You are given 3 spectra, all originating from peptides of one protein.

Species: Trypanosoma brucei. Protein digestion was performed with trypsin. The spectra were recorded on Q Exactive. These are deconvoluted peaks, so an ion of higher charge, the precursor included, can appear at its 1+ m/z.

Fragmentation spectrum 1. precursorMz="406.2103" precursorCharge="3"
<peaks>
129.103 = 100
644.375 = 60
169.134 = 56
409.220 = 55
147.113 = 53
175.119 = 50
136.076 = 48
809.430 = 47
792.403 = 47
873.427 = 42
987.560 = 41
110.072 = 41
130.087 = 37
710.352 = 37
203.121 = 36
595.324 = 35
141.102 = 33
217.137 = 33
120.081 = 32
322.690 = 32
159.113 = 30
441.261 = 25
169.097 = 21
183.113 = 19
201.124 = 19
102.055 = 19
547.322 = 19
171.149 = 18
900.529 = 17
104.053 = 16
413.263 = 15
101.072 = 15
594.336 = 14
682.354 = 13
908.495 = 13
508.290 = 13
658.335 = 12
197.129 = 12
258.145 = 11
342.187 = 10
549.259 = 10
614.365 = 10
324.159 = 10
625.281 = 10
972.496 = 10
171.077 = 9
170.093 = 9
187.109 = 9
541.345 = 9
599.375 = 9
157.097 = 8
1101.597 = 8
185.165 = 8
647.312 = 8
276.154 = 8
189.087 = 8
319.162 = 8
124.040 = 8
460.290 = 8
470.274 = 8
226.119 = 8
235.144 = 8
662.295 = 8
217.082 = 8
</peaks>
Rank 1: IMVSQHM(ox)GGLK
Confidence: secure
Fragment ions:
<peaks>
129.103 = 100 y1-H2O
644.375 = 60 unassigned
169.134 = 56 unassigned
409.220 = 55 unassigned
147.113 = 53 y1
175.119 = 50 unassigned
136.076 = 48 unassigned
809.430 = 47 y8-CH4SO
792.403 = 47 unassigned
873.427 = 42 y8
987.560 = 41 unassigned
110.072 = 41 H immonium
130.087 = 37 y1-NH3
710.352 = 37 unassigned
203.121 = 36 unassigned
595.324 = 35 unassigned
141.102 = 33 unassigned
217.137 = 33 a2
120.081 = 32 unassigned
322.690 = 32 unassigned
159.113 = 30 y3^2
441.261 = 25 unassigned
169.097 = 21 unassigned
183.113 = 19 unassigned
201.124 = 19 unassigned
102.055 = 19 unassigned
547.322 = 19 unassigned
171.149 = 18 unassigned
900.529 = 17 unassigned
104.053 = 16 M immonium
413.263 = 15 unassigned
101.072 = 15 Q immonium
594.336 = 14 y6-CH4SO
682.354 = 13 unassigned
908.495 = 13 y9-CH4SO
508.290 = 13 unassigned
658.335 = 12 y6
197.129 = 12 unassigned
258.145 = 11 unassigned
342.187 = 10 unassigned
549.259 = 10 unassigned
614.365 = 10 unassigned
324.159 = 10 unassigned
625.281 = 10 unassigned
972.496 = 10 y9
171.077 = 9 unassigned
170.093 = 9 unassigned
187.109 = 9 unassigned
541.345 = 9 unassigned
599.375 = 9 unassigned
157.097 = 8 unassigned
1101.597 = 8 unassigned
185.165 = 8 unassigned
647.312 = 8 unassigned
276.154 = 8 unassigned
189.087 = 8 unassigned
319.162 = 8 unassigned
124.040 = 8 unassigned
460.290 = 8 unassigned
470.274 = 8 unassigned
226.119 = 8 unassigned
235.144 = 8 unassigned
662.295 = 8 unassigned
217.082 = 8 unassigned
</peaks>

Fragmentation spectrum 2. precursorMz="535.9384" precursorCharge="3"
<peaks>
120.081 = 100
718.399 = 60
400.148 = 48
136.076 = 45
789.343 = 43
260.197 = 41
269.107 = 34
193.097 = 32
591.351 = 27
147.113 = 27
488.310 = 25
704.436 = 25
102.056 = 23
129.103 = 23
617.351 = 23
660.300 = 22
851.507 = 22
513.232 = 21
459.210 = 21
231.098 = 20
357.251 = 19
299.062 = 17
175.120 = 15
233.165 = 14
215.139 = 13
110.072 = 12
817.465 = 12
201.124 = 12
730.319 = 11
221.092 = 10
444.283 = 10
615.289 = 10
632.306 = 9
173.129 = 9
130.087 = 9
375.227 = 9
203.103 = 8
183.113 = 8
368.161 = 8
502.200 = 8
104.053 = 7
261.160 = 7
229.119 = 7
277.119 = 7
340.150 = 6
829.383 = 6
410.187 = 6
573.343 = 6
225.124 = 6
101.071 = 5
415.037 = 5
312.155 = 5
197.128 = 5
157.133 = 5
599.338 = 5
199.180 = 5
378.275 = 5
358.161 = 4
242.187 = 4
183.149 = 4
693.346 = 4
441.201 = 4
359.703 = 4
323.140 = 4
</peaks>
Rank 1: MHMLFEVTELDIK
Confidence: secure
Fragment ions:
<peaks>
120.081 = 100 F immonium
718.399 = 60 y6
400.148 = 48 b3
136.076 = 45 unassigned
789.343 = 43 b6
260.197 = 41 y2
269.107 = 34 b2
193.097 = 32 unassigned
591.351 = 27 unassigned
147.113 = 27 y1
488.310 = 25 y4
704.436 = 25 unassigned
102.056 = 23 E immonium
129.103 = 23 y1-H2O
617.351 = 23 y5
660.300 = 22 b5
851.507 = 22 unassigned
513.232 = 21 b4
459.210 = 21 EVTE internal
231.098 = 20 TE internal
357.251 = 19 unassigned
299.062 = 17 unassigned
175.120 = 15 unassigned
233.165 = 14 LF-CO internal
215.139 = 13 unassigned
110.072 = 12 H immonium
817.465 = 12 y7
201.124 = 12 VT internal
730.319 = 11 unassigned
221.092 = 10 unassigned
444.283 = 10 unassigned
615.289 = 10 unassigned
632.306 = 9 a5
173.129 = 9 VT-CO internal
130.087 = 9 y1-NH3
375.227 = 9 y3
203.103 = 8 TE-CO internal
183.113 = 8 VT-H2O internal
368.161 = 8 unassigned
502.200 = 8 unassigned
104.053 = 7 M immonium
261.160 = 7 LF internal
229.119 = 7 EV internal
277.119 = 7 FE internal
340.150 = 6 ELD-H2O internal
829.383 = 6 unassigned
410.187 = 6 unassigned
573.343 = 6 unassigned
225.124 = 6 unassigned
101.071 = 5 unassigned
415.037 = 5 unassigned
312.155 = 5 unassigned
197.128 = 5 unassigned
157.133 = 5 unassigned
599.338 = 5 y5-H2O
199.180 = 5 unassigned
378.275 = 5 unassigned
358.161 = 4 ELD internal
242.187 = 4 y2-H2O
183.149 = 4 unassigned
693.346 = 4 unassigned
441.201 = 4 unassigned
359.703 = 4 y6^2
323.140 = 4 unassigned
</peaks>

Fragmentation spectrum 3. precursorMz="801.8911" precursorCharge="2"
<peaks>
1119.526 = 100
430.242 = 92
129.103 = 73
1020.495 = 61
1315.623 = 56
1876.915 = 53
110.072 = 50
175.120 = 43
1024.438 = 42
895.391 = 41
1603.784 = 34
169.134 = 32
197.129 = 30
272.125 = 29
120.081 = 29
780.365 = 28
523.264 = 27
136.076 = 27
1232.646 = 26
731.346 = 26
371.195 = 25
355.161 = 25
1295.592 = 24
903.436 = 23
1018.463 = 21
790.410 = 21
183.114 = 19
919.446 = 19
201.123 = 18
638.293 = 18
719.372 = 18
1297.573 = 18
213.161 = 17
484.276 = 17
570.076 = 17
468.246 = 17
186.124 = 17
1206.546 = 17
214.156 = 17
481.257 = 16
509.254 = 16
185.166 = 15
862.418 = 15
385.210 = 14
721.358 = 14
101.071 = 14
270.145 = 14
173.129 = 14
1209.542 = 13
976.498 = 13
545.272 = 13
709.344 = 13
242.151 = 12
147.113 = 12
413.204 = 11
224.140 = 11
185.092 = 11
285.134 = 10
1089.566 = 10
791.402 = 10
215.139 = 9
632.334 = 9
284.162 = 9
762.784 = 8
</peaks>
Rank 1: VTSPVTDTAWDPTGR
Confidence: secure
Fragment ions:
<peaks>
1119.526 = 100 y10
430.242 = 92 y4
129.103 = 73 unassigned
1020.495 = 61 unassigned
1315.623 = 56 y12
1876.915 = 53 unassigned
110.072 = 50 unassigned
175.120 = 43 y1
1024.438 = 42 unassigned
895.391 = 41 unassigned
1603.784 = 34 unassigned
169.134 = 32 unassigned
197.129 = 30 unassigned
272.125 = 29 unassigned
120.081 = 29 unassigned
780.365 = 28 unassigned
523.264 = 27 unassigned
136.076 = 27 unassigned
1232.646 = 26 unassigned
731.346 = 26 y6
371.195 = 25 unassigned
355.161 = 25 unassigned
1295.592 = 24 unassigned
903.436 = 23 y8
1018.463 = 21 y9
790.410 = 21 unassigned
183.114 = 19 b2-H2O
919.446 = 19 unassigned
201.123 = 18 b2
638.293 = 18 unassigned
719.372 = 18 unassigned
1297.573 = 18 unassigned
213.161 = 17 unassigned
484.276 = 17 b5
570.076 = 17 unassigned
468.246 = 17 unassigned
186.124 = 17 unassigned
1206.546 = 17 unassigned
214.156 = 17 unassigned
481.257 = 16 unassigned
509.254 = 16 unassigned
185.166 = 15 unassigned
862.418 = 15 unassigned
385.210 = 14 b4
721.358 = 14 unassigned
101.071 = 14 unassigned
270.145 = 14 b3-H2O
173.129 = 14 a2
1209.542 = 13 unassigned
976.498 = 13 unassigned
545.272 = 13 y5
709.344 = 13 unassigned
242.151 = 12 unassigned
147.113 = 12 unassigned
413.204 = 11 PVTD internal
224.140 = 11 unassigned
185.092 = 11 unassigned
285.134 = 10 unassigned
1089.566 = 10 unassigned
791.402 = 10 unassigned
215.139 = 9 unassigned
632.334 = 9 unassigned
284.162 = 9 SPV internal
762.784 = 8 unassigned
</peaks>

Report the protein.
Translation initiation factor, putative (Tb05.26K5.1010, Q57ZT3).

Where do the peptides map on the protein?
IMVSQHMGGLK (207-217), MHMLFEVTELDIK (224-236), VTSPVTDTAWDPTGR (526-540).

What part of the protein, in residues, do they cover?
39 of 696 residues, which is 6%.